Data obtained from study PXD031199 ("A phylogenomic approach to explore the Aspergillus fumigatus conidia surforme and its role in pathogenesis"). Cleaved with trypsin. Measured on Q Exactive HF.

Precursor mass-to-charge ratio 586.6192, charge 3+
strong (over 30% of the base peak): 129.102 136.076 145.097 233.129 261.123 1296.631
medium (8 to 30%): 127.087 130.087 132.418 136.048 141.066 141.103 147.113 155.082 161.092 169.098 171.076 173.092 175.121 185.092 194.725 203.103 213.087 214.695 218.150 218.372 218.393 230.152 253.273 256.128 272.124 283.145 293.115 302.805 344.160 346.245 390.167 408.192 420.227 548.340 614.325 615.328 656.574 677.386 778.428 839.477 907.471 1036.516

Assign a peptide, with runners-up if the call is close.
ATTSTPYEETETTKAK
Posterior probability: 99%

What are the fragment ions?
129.10 = y1-H2O, 136.08 = Y immonium, 145.10 = a2, 1296.63 = y11, 1036.52 = y9, 778.43 = y7, 173.09 = b2, 907.47 = y8, 548.34 = y5, 677.39 = y6, 390.17 = internal PYE, 155.08 = b2-H2O, 130.09 = y1-NH3, 147.11 = y1, 218.15 = y2, 346.25 = y3, 256.13 = b3-H2O